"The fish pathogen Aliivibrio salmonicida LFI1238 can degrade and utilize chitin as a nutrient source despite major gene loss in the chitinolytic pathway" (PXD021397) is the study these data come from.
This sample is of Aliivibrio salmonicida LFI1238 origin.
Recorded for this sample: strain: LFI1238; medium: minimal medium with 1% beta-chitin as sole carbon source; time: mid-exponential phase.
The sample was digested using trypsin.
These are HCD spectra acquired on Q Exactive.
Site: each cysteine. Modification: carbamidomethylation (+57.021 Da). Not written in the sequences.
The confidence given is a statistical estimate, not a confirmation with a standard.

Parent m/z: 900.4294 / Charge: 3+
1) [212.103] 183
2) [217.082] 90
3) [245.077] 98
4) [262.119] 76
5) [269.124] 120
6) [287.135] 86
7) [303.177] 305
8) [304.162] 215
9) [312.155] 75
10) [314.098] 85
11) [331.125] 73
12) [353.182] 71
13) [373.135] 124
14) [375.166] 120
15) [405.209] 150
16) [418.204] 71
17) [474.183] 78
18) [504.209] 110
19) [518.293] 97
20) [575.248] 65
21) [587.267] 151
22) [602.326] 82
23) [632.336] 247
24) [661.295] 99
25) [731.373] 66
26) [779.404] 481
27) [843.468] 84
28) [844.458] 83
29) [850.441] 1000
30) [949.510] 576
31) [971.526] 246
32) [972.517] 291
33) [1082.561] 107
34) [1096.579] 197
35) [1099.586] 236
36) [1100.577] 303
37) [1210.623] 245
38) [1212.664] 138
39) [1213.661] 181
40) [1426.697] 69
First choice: ATNPNYEAQGLNSENFVAFNLTER 0.99
Elemental formula: C117H175N33O41; Bonds covered: 12 of 23; Protein: Phosphoenolpyruvate carboxykinase (ATP) (pckA, B6EGP7); Taxon: Aliivibrio salmonicida; Order not fixed by the main ion series: A1-N3, P4-Y6, E7-N12, S13-E14, E23-R24
Annotation:
304.16 y2
405.21 y3
518.29 y4
632.34 y5
779.40 y6
850.44 y7
949.51 y8
1096.58 y9
1210.62 y10
1426.70 y12
287.14 b3
661.30 b6
269.12 b3-H2O
212.10 int NP
217.08 int SE
262.12 int NF
331.13 int NSE
375.17 int PNY
504.21 int PNYE
575.25 int PNYEA
Probably co-isolated: LTDEQIQGALQALDQR [z=2] - y2 303.18, y3 418.20, b5 587.27, y5 602.33, y7 843.47, y9 971.53, y10 1099.59, y11 1212.66